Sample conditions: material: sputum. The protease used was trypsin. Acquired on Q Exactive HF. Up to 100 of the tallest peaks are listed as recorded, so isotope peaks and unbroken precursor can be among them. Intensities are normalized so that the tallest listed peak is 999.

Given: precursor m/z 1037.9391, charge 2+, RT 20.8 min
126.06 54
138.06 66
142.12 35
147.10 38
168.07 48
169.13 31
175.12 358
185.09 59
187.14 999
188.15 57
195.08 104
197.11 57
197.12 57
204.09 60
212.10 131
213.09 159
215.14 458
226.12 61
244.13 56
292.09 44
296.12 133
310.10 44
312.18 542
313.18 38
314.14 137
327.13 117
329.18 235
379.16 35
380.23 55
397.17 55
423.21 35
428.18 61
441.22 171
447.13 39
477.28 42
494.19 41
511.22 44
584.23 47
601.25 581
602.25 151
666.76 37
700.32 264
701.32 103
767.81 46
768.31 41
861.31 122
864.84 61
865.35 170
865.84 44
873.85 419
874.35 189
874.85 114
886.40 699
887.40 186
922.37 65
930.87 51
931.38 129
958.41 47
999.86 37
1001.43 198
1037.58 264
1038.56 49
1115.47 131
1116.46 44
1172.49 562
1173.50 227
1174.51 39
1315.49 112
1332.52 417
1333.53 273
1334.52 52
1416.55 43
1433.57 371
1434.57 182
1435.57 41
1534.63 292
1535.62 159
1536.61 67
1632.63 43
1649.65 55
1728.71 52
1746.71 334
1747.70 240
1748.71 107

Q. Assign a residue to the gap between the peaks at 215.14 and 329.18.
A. The spacing comes out at 114.04. That corresponds to asparagine (N), residue mass 114.04.

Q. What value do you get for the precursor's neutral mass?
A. Evaluating 2 × (m/z − 1.00728) gives 2073.864 Da.

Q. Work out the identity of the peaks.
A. 175.12 y1, 312.18 y2, 441.22 y3, 601.25 y4, 700.32 y5, 886.40 y6, 1001.43 y7, 1115.47 y8, 1172.49 y9, 1332.52 y10, 666.76 y10++, 1433.57 y11, 1534.63 y12, 767.81 y12++, 1649.65 y13, 1746.71 y14, 873.85 y14++, 930.87 y15++, 215.14 b2, 329.18 b3, 423.21 y3-H2O, 584.23 y4-NH3, 1315.49 y10-NH3, 1416.55 y11-NH3, 1632.63 y13-NH3, 864.84 y14-H2O++, 922.37 y15-NH3++, 187.14 a2, 185.09 int(PD-CO), 212.10 int(NP), 213.09 int(PD), 296.12 int(PDT-H2O), 314.14 int(PDT), 327.13 int(NPD), 428.18 int(NPDT), 447.13 int(C(cam)GND), 188.15 a2 iso1, 313.18 y2 iso1, 602.25 y4 iso1, 701.32 y5 iso1, 768.31 y12++ iso1, 874.35 y14++ iso1, 874.85 y14++ iso2, 887.40 y6 iso1, 1116.46 y8 iso1, 1173.50 y9 iso1, 1174.51 y9 iso2, 1333.53 y10 iso1, 1334.52 y10 iso2, 1434.57 y11 iso1, 1435.57 y11 iso2

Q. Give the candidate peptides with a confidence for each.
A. TINPDTTC(cam)GNDWVC(cam)EHR (high)

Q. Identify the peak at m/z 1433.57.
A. m/z 1433.57 corresponds to y11, i.e. the last 11 residues (TCGNDWVCEHR), charge 1+.

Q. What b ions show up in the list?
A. b2 and b3.

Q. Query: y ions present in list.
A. y1, y2, y3, y4, y5, y6, y7, y8, y9, y10, y11, y12, y13, y14 and y15.

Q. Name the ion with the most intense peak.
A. m/z 187.14 is a2: the first 2 residues (TI), charge 1+, minus CO.